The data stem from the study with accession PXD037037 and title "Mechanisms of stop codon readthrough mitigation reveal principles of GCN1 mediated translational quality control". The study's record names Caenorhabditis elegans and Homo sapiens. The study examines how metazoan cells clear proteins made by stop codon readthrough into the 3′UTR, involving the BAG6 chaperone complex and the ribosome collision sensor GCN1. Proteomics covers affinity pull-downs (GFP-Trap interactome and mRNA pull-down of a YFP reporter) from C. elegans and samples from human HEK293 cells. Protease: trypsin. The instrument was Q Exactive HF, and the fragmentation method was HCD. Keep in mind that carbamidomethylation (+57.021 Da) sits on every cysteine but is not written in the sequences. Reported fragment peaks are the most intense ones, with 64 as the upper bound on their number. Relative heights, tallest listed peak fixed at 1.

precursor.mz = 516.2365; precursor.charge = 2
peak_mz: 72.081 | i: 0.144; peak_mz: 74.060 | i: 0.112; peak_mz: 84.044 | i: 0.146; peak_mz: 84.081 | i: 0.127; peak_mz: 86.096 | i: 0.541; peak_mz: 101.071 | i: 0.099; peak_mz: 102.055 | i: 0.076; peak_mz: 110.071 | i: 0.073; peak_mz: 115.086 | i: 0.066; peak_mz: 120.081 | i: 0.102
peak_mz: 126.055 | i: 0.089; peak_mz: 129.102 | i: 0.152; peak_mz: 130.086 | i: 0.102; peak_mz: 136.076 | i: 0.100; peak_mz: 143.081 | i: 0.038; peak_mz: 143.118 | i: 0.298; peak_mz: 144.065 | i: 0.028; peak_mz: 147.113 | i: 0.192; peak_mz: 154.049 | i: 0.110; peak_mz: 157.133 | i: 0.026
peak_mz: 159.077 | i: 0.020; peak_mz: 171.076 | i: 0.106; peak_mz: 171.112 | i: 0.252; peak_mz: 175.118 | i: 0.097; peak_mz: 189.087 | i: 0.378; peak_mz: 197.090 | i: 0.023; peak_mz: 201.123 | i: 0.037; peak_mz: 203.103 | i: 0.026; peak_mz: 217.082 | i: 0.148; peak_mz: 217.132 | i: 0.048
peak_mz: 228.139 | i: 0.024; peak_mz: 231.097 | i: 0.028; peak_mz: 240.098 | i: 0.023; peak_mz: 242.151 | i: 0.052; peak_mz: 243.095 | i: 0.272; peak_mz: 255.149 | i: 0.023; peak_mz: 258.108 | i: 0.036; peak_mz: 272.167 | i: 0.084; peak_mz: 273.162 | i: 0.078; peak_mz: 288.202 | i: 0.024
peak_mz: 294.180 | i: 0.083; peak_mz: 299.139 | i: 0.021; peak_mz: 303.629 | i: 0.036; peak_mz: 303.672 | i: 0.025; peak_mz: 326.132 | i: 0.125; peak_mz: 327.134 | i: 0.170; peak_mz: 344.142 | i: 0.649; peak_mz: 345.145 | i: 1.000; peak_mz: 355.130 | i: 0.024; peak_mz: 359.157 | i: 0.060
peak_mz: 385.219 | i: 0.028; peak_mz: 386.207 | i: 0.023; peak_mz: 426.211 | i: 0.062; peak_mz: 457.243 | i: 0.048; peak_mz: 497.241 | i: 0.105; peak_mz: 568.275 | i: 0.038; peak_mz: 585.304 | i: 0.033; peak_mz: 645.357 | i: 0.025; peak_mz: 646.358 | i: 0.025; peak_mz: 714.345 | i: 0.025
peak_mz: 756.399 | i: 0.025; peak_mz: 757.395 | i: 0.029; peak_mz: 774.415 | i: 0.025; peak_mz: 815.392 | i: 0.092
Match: SETEQYFK
Assignment confidence: 0.99
Formula: C46H66N10O17 | Calculated mass: 1030.4607 Da | Error: -2.2 ppm | Share of listed intensity explained: 29% | Protein's organism: Homo sapiens | Observed mass: 1030.458 Da | Order taken from the database: S1-E2
Fragment assignments: 147.113 is y1+, 294.180 is y2+, 457.243 is y3+, 585.304 is y4+, 714.345 is y5+, 815.392 is y6+, 217.082 is b2+, 129.102 is y1-H2O+, 130.086 is y1-NH3+, 568.275 is y4-NH3+, 189.087 is a2+, 74.060 is imm(T), 84.044 is imm(E-H2O), 84.081 is imm(K-NH3), 101.071 is imm(Q), 102.055 is imm(E), 120.081 is imm(F), 136.076 is imm(Y)